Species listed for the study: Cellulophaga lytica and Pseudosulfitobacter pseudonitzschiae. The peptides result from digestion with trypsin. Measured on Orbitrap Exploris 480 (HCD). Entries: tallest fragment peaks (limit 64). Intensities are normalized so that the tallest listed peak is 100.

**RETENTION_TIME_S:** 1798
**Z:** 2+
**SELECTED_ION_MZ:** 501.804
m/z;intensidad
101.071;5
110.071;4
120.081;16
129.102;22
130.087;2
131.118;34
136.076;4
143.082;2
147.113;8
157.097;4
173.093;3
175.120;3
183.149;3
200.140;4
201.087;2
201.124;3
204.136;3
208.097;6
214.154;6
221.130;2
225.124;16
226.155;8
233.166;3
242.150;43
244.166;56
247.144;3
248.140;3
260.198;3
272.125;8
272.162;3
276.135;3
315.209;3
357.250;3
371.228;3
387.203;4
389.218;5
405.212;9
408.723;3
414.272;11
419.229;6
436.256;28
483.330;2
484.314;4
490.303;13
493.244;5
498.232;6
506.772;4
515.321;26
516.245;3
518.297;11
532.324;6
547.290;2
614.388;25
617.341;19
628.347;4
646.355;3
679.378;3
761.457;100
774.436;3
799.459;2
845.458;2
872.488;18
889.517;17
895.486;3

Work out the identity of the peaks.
[(147.113, "y1 +K"), (244.166, "y2 +P"), (357.250, "y3 +L"), (414.272, "y4 +G"), (515.321, "y5 +T"), (614.388, "y6 +V"), (761.457, "y7 +F"), (889.517, "y8 +Q"), (242.150, "b2 +IQ"), (389.218, "b3 +F"), (646.355, "b6 +VTG"), (129.102, "y1-H2O"), (130.087, "y1-NH3"), (226.155, "y2-H2O"), (872.488, "y8-NH3"), (436.256, "y8-H2O++"), (225.124, "b2-NH3"), (628.347, "b6-H2O"), (214.154, "a2"), (201.124, "internal VT"), (247.144, "internal FV"), (248.140, "internal QF-CO"), (272.162, "internal TGL"), (276.135, "internal QF"), (371.228, "internal VTGL"), (405.212, "internal FVTG"), (101.071, "imm(Q)"), (120.081, "imm(F)")]

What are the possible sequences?
IQFVTGLPK (confident)

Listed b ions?
b2, b3 and b6.

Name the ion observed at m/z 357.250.
At m/z 357.250: y3, corresponding to the last 3 residues (LPK), charge 1+.

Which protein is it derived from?
Acetate--CoA ligase (Celly_1908, F0RCN4, Cellulophaga lytica), residues 585 to 593.